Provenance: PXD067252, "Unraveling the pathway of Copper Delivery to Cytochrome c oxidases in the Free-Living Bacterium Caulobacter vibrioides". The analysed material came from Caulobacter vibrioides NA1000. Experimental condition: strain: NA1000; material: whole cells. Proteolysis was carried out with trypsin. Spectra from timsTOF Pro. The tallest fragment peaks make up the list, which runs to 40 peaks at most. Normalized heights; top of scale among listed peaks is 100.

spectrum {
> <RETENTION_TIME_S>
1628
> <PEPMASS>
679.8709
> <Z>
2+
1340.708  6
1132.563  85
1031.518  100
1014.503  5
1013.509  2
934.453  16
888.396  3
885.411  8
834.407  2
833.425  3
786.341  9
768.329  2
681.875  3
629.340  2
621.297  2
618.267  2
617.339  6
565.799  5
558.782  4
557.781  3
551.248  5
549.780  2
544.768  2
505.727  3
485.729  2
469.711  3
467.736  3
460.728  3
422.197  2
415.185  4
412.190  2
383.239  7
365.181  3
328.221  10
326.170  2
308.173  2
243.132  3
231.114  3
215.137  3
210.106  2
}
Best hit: LITPTTDYAHVK
Confidence: 0.99
Elemental formula: C62H99N15O19
Calculated mass: 1357.7242 Da
Explained intensity: 74%
Cleavages seen: 6 of 11
Protein's organism: Caulobacter vibrioides
Observed mass: 1357.727 Da
Peptide ends: one end was not made by the enzyme
Ion assignments: [(215.137, "int. IT"), (308.173, "int. AHV"), (328.221, "b3"), (383.239, "y3"), (467.736, "y8²⁺"), (557.781, "y10-H2O²⁺"), (617.339, "y5"), (833.425, "y7"), (934.453, "y8"), (1013.509, "y9-H2O"), (1014.503, "y9-NH3"), (1031.518, "y9"), (1132.563, "y10")]